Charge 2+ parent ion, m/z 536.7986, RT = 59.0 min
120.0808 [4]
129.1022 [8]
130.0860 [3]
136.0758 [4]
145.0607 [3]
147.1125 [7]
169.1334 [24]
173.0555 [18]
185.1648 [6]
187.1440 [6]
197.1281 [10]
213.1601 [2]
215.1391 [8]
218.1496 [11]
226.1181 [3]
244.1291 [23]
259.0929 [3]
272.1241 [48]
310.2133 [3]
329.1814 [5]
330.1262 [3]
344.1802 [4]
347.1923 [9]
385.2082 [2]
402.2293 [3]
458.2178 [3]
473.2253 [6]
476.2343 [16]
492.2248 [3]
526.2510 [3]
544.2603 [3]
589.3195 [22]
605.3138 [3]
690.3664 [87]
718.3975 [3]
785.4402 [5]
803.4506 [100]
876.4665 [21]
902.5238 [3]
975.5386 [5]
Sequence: PVSALLSEEK (fairly high)
Chemical formula: C47H81N11O17
Precursor error: +1.4 ppm
Share of listed intensity explained: 17%
Bonds covered: 6 of 9
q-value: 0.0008
Organism: Bacteroides intestinalis
Precursor neutral mass: 1071.583 Da
Cleavage: one end was not made by the enzyme
Stretches of unproven order: S3-A4, S7-E9
Fragment assignments: y1-H2O 129.1022, y1-NH3 130.0860, y1 147.1125, a2 169.1334, b2 197.1281, y4 492.2248, y5 605.3138, y6 718.3975, y8 876.4665, y9 975.5386

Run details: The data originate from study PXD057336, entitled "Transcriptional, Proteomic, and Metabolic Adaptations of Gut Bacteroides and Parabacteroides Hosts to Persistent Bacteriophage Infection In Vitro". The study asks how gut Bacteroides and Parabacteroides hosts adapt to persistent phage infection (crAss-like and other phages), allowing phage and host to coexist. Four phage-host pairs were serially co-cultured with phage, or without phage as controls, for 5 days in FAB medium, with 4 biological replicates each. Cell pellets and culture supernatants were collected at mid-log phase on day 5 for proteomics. Enzyme used for proteolysis: trypsin. MS instrument: Orbitrap Exploris 480 | fragmentation: HCD.